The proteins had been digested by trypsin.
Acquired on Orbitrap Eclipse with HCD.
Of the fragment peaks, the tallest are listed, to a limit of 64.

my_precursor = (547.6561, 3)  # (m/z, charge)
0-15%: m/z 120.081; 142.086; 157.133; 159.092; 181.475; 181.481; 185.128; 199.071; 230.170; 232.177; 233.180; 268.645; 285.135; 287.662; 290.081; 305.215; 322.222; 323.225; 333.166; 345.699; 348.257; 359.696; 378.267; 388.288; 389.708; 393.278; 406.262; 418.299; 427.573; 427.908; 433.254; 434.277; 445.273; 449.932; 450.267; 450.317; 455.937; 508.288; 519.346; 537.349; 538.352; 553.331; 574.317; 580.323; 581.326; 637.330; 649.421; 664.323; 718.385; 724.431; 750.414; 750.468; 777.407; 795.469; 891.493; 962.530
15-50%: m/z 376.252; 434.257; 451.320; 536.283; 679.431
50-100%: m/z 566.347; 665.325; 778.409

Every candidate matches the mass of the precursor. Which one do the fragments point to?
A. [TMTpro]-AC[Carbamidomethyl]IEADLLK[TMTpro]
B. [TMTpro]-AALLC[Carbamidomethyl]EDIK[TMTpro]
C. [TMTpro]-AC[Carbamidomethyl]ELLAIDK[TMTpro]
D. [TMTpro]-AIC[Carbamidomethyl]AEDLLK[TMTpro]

Selected: C, [TMTpro]-AC[Carbamidomethyl]ELLAIDK[TMTpro].

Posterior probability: 0.99
Fragment ions: y1+ at 451.320, y2+ at 566.347, y3+ at 679.431, y4+ at 750.468, b1+ at 376.252, b2+ at 536.283, b3+ at 665.325, b4+ at 778.409, b5+ at 891.493, b6+ at 962.530, a1+ at 348.257, a2+ at 508.288, a3+ at 637.330, a4+ at 750.414, internal LA-CO at 157.133, internal LA at 185.128, internal C[Carbamidomethyl]E at 290.081, whole tag at 305.215